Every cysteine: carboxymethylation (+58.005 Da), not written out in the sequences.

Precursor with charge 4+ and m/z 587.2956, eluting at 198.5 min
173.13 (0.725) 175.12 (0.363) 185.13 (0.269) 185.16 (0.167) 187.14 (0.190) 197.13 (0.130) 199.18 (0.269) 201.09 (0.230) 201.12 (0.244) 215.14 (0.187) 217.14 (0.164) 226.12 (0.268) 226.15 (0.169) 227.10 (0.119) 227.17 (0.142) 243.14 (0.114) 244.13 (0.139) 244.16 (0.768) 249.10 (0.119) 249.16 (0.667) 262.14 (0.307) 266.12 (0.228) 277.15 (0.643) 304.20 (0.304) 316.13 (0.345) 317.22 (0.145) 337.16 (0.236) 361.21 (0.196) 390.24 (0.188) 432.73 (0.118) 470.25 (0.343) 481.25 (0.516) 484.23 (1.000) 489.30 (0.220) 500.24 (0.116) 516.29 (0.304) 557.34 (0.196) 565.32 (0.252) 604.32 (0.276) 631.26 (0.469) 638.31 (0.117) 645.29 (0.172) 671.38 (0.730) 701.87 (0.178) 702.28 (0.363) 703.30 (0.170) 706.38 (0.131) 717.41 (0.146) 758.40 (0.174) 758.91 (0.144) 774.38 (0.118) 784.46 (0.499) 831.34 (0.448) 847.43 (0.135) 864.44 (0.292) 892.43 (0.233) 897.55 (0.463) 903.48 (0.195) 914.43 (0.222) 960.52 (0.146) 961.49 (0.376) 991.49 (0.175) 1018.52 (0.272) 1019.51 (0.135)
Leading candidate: HQAFM(+15.99)AELAANKDWLDKVDK [high, 99%]
Formula: C104H160N28O32S
Precursor error: +2.5 ppm
Matched intensity: 27%
Precursor neutral mass: 2345.153 Da
Residues the ladder does not order: H1-Q2, A6-E7, A9-K12, D19-K20
Peak assignments: {"y2+": 262.14, "y3+": 361.21, "y4+": 489.30, "y5+": 604.32, "y6+": 717.41, "y7+": 903.48, "y8+": 1018.52, "y12++": 701.87, "b2+": 266.12, "b3+": 337.16, "b4+": 484.23, "b5+": 631.26, "b5++": 316.13, "b7+": 831.34, "y2-H2O+": 244.13, "b2-NH3+": 249.10}

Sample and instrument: The study covers Callithrix jacchus and Mus musculus. The sample: health: normal; time: adult; extract: postsynaptic density fraction. Enzymatic digestion was performed using trypsin. Spectra were recorded on Q Exactive HF-X using HCD fragmentation.